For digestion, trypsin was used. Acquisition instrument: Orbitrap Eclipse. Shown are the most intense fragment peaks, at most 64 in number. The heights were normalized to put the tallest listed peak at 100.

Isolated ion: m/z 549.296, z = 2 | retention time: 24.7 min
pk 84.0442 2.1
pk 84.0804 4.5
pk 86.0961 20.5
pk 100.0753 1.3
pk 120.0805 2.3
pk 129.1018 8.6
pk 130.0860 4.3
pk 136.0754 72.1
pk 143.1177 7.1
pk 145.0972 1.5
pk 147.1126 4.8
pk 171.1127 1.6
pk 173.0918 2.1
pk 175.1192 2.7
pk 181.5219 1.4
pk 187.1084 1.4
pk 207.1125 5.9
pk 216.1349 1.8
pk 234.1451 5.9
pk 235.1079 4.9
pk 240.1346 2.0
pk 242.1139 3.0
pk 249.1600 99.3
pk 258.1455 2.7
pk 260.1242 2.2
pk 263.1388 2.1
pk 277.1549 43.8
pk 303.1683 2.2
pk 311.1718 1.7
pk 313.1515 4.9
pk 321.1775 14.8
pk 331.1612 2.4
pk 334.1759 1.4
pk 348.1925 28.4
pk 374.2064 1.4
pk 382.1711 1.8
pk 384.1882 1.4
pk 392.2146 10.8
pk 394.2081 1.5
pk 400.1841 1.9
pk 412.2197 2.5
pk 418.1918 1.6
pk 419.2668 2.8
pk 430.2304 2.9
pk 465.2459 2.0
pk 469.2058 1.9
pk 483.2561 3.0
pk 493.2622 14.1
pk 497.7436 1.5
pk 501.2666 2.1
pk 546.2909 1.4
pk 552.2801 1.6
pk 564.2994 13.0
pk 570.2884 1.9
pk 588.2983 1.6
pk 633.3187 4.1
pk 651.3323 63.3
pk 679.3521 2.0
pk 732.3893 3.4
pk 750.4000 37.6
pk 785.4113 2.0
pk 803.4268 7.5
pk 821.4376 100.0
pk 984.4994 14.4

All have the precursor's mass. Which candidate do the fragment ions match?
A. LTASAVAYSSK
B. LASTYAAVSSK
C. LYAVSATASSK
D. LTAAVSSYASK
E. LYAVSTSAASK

Candidate C, LYAVSATASSK. Ion types: b and y; matched: 4 for A, 4 for B, 12 for C, 3 for D and 9 for E.

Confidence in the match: firm
Peaks accounted for: 147.11 -> y1; 234.15 -> y2; 321.18 -> y3; 392.21 -> y4; 493.26 -> y5; 564.30 -> y6; 651.33 -> y7; 750.40 -> y8; 821.44 -> y9; 984.50 -> y10; 277.15 -> b2; 348.19 -> b3; 129.10 -> y1-H2O; 130.09 -> y1-NH3; 216.13 -> y2-H2O; 303.17 -> y3-H2O; 374.21 -> y4-H2O; 546.29 -> y6-H2O; 633.32 -> y7-H2O; 732.39 -> y8-H2O; 803.43 -> y9-H2O; 249.16 -> a2; 143.12 -> internal AV-CO; 145.10 -> internal AT-CO; 171.11 -> internal AV; 173.09 -> internal AT; 187.11 -> internal VS; 207.11 -> internal YA-CO; 235.11 -> internal YA; 240.13 -> internal AVS-H2O; 242.11 -> internal SAT-H2O; 258.15 -> internal AVS; 260.12 -> internal SAT; 331.16 -> internal SATA; 334.18 -> internal YAV; 84.08 -> immonium K-NH3; 86.10 -> immonium L/I; 136.08 -> immonium Y